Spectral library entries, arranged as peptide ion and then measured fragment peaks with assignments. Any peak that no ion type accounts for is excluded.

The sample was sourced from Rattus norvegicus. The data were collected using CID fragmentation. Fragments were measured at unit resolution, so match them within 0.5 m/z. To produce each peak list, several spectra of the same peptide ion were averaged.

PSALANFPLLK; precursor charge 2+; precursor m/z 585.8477
- (238.20,16) b3-H2O+
- (256.10,17) b3+
- (341.20,14) a4+
- (369.30,14) b4+
- (422.20,13) b5-H2O+
- (440.30,16) b5+
- (470.40,44) y4+
- (471.40,12) y4+ iso1
- (537.20,17) b6-NH3+ or y10++
- (577.10,37) parent-H2O++
- (617.50,21) y5+
- (618.60,7) y5+ iso1
- (683.50,8) b7-H2O+
- (684.40,20) b7-NH3+
- (701.50,11) b7+
- (731.50,61) y6+
- (732.50,17) y6+ iso1
- (802.50,100) y7+
- (803.60,33) y7+ iso1
- (894.40,7) b9-NH3+
- (911.60,9) b9+
- (915.40,31) y8+
- (916.50,19) y8+ iso1
- (986.50,44) y9+
- (987.60,14) y9+ iso1
- (1024.50,16) b10+
- (1025.50,6) b10+ iso1
- (1073.70,19) y10+
Est. probability: 0.99

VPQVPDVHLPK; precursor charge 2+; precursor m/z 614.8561
- (226.20,9) y2-H2O+
- (244.20,8) y2+
- (307.20,3) b3-H2O+
- (325.20,16) b3+
- (357.30,3) y3+
- (396.20,11) a4+
- (403.20,3) y7++
- (424.20,31) b4+
- (425.30,3) b4+ iso1
- (516.90,7) y9++
- (565.30,98) y10++
- (593.30,14) y5+
- (594.40,4) y5+ iso1
- (606.00,76) parent-H2O++
- (636.30,9) b6+
- (637.40,3) b6+ iso1
- (735.40,2) b7+
- (805.40,100) y7+
- (806.40,25) y7+ iso1
- (872.40,5) b8+
- (873.30,1) b8+ iso1
- (886.50,2) y8-H2O+
- (904.50,19) y8+
- (905.50,8) y8+ iso1
- (985.50,34) b9+
- (986.50,14) b9+ iso1
- (1015.60,5) y9-NH3+
- (1016.60,2) y9-NH3+ iso1
- (1032.50,9) y9+
- (1033.50,3) y9+ iso1
Est. probability: 0.99

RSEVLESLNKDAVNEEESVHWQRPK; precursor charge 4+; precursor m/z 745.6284
- (472.30,6) b4+
- (528.40,8) y4+
- (585.40,12) b5+
- (636.60,13) b11++
- (689.60,8) y17+++
- (714.20,100) y5+ or b6+
- (727.30,11) y18+++
- (783.40,8) b7-H2O+
- (801.40,12) b7+
- (819.30,27) y13++
- (851.50,18) y6+
- (912.40,34) y15++
- (914.50,17) b8+
- (915.50,7) b8+ iso1
- (976.80,13) y16++
- (1028.50,15) b9+
- (1029.50,7) b9+ iso1
- (1033.70,16) y17++
Est. probability: 0.99

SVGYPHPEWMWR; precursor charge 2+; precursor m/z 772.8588
- (379.20,9) a4+
- (492.50,5) y3+
- (521.30,10) y7++
- (570.00,47) y8++
- (613.40,5) a6+
- (623.20,11) b6-H2O+
- (641.40,20) b6+
- (642.30,5) b6+ iso1
- (651.40,8) y9++
- (678.40,13) y4+
- (680.00,45) y10++
- (729.50,9) y11++
- (763.70,65) parent-H2O++
- (867.40,8) b8+
- (868.40,4) b8+ iso1
- (904.40,85) y6+
- (905.50,36) y6+ iso1
- (1041.50,8) y7+
- (1042.60,7) y7+ iso1
- (1053.50,4) b9+
- (1138.50,100) y8+
- (1139.60,48) y8+ iso1
- (1370.60,4) b11+
Est. probability: 0.99

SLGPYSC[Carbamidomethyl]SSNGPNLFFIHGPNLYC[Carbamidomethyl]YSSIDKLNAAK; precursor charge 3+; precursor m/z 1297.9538
- (644.50,28) y6+
- (957.70,65) y17++
- (1026.20,57) y18++
- (1046.60,11) y10+
- (1082.80,29) y19++
- (1125.80,10) y30+++
- (1156.30,52) y20++
- (1209.70,10) y11+
- (1212.70,61) y32+++
- (1220.60,12) y21-H2O++
- (1225.90,70) b33+++
- (1229.80,38) y21++
- (1231.40,100) y33+++
- (1262.30,9) b23++
- (1286.30,11) y22++
- (1369.70,14) y12+
- (1392.00,28) y24++
- (1420.50,62) y25++
- (1477.10,13) y26++
- (1521.00,28) y27++
- (1532.70,12) y13+
- (1564.60,40) b15-NH3+ or y28++
- (1625.00,26) b29++
- (1644.50,26) y29++
- (1688.10,47) y30++
- (1688.80,25) b30++
- (1802.50,10) b32++
- (1913.90,12) y17+
- (1978.80,22) b18+
- (1979.80,20) b18+ iso1
Est. probability: 0.99